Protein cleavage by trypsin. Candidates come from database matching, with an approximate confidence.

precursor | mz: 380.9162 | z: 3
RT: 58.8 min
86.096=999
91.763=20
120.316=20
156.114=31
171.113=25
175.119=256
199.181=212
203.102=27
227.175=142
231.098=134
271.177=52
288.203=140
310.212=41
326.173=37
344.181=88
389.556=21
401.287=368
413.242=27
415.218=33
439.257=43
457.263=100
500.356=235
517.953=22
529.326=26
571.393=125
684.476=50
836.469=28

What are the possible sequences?
LITEIAVLLR
Certainty: near certain, 99%
Next best: none in contention

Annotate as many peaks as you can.
86.096 immonium L/I | 171.113 internal-AV | 175.119 y1 | 199.181 a2 | 203.102 internal-TE-CO | 227.175 b2 | 231.098 internal-TE | 271.177 y2-NH3 | 288.203 y2 | 310.212 b3-H2O | 326.173 internal-ITE-H2O | 344.181 internal-ITE | 401.287 y3 | 413.242 internal-EIAV | 415.218 internal-TEIA | 439.257 b4-H2O | 457.263 b4 | 500.356 y4 | 571.393 y5 | 684.476 y6

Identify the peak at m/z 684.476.
m/z 684.476 is labelled y6, which refers to the last 6 residues (IAVLLR), charge 1+.